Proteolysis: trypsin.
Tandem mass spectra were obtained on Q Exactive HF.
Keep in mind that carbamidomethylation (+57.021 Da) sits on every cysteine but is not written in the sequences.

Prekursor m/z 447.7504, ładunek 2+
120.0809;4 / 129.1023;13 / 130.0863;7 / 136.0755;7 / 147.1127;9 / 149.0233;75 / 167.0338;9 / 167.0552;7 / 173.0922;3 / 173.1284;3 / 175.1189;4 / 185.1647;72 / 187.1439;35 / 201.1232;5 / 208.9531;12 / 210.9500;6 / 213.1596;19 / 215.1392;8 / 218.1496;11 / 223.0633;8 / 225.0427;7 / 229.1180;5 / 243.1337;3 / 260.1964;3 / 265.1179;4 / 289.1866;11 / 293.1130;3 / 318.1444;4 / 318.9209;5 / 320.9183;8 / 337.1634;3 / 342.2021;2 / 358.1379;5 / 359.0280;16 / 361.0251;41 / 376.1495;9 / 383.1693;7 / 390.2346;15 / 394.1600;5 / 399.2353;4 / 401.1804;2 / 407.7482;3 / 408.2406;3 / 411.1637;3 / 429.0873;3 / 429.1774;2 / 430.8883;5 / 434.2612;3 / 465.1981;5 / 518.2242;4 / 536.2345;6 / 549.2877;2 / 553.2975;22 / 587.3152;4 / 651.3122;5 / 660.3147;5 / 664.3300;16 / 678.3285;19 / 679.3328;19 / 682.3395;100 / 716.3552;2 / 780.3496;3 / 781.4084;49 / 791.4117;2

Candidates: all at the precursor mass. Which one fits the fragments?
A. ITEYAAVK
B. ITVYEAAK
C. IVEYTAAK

Candidate C. For the b and y ions, the match counts are 3 for A, 5 for B and 9 for C.

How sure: firm, 99%
Identified fragments: 682.3395 = y6 | 185.1647 = a2 | 781.4084 = y7 | 553.2975 = y5 | 213.1596 = b2 | 664.3300 = y6-H2O | 390.2346 = y4 | 129.1023 = y1-H2O | 218.1496 = y2 | 289.1866 = y3 | 376.1495 = int. EYT-H2O | 147.1127 = y1 | 136.0755 = imm(Y) | 130.0863 = y1-NH3 | 201.1232 = y2-NH3 | 229.1180 = int. VE | 394.1600 = int. EYT | 465.1981 = int. EYTA | 265.1179 = int. YT | 293.1130 = int. EY | 173.0922 = int. TA | 342.2021 = b3